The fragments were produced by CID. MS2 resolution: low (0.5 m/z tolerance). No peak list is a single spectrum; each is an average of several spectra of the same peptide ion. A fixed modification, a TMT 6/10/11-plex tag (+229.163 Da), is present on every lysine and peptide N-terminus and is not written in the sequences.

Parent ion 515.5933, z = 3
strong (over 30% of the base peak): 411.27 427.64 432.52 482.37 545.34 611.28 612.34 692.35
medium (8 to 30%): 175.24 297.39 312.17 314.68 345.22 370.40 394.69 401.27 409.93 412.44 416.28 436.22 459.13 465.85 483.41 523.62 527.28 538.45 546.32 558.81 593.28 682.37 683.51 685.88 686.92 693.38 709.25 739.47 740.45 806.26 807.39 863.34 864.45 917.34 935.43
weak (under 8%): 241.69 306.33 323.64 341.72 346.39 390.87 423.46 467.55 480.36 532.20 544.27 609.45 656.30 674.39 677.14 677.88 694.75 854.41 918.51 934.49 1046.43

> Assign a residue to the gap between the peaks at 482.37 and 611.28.
For a gap of 128.91, the match is glutamate (E), with residue mass 129.04.

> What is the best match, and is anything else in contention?
1) GEEFNGAEAVHR (confidence 0.99)

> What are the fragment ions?
y1 +R (175.24), y2 +H (312.17), y3 +V (411.27), y4 +A (482.37), y5 +E (611.28), y5^2+ (306.33), y6 +A (682.37), y6^2+ (341.72), y7 +G (739.47), y7^2+ (370.40), y8^2+ +N (427.64), b2 +GE (416.28), b3 +E (545.34), b4 +F (692.35), b5 +N (806.26), b6 +G (863.34), b6^2+ (432.52), b7 +A (934.49), b8^2+ +E (532.20), b11^2+ +AVH (685.88), y5-H2O (593.28), b3-H2O (527.28), b4-H2O (674.39), b6-H2O^2+ (423.46), b8-NH3 (1046.43), b9-H2O^2+ (558.81), y3 isotope (412.44), y4 isotope (483.41), b3 isotope (546.32), y5 isotope (612.34), y6 isotope (683.51), b4 isotope (693.38), y7 isotope (740.45), b6 isotope (864.45)

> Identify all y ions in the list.
y1, y2, y3, y4, y5, y6, y7 and y8.

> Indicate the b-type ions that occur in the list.
b2, b3, b4, b5, b6, b7, b8 and b11.

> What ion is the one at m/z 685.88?
m/z 685.88 corresponds to b11^2+, i.e. the first 11 residues (GEEFNGAEAVH), charge 2+.